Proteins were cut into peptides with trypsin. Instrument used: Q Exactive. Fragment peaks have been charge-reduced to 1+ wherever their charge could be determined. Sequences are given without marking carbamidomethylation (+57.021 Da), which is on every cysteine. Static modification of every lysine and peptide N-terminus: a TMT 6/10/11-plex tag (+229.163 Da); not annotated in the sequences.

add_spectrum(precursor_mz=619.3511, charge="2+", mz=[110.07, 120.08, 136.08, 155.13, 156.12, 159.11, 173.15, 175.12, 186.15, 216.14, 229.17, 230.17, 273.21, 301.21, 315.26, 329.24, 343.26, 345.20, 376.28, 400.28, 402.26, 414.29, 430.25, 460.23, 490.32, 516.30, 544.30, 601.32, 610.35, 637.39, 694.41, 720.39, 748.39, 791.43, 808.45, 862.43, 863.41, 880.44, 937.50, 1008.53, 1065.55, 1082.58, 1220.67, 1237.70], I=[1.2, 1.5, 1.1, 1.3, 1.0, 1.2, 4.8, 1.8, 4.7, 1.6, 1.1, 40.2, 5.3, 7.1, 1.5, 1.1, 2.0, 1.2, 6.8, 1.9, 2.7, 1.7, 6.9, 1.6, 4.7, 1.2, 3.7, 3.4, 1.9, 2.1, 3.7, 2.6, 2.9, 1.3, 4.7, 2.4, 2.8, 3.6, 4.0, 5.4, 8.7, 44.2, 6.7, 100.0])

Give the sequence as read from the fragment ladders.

The 2+ precursor ion, m/z 619.3511, has neutral mass 1236.688 Da.

y-ion ladder, read starting at the C-terminus, from H2O plus a proton (19.018):
y1 376.28: +357.26 = K(+229.16)
y2 490.32: +114.04 = N
y3 637.39: +147.07 = F
y4 694.41: +57.02 = G
y5 808.45: +114.04 = N
y6 937.50: +129.05 = E
From: last y ion; to: whole peptide (MH+); difference: 300.19 = A with the terminal +229.16

b fragments, read from the N-terminus, starting with one proton (1.007):
b1 301.21: +300.20 = A with the terminal +229.16
b2 430.25: +129.04 = E
b3 544.30: +114.05 = N
b4 601.32: +57.02 = G
b5 748.39: +147.07 = F
b6 862.43: +114.04 = N
Interval from the last b ion to the full peptide (MH+ less H2O): 357.25 = K(+229.16)

Calculated mass 1236.687 Da; matched peptide AENGFNK.

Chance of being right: 99%
Peak labels:
Imm-F: 120.08
intact tag: 230.17
a1: 273.21
b1: 301.21
y1: 376.28
a2: 402.26
b2: 430.25
y2: 490.32
a3: 516.30
b3: 544.30
b4: 601.32
precursor-H2O 2+: 610.35
y3: 637.39
y4: 694.41
a5: 720.39
b5: 748.39
y5-NH3: 791.43
y5: 808.45
b6: 862.43
y6: 937.50
precursor: 1237.70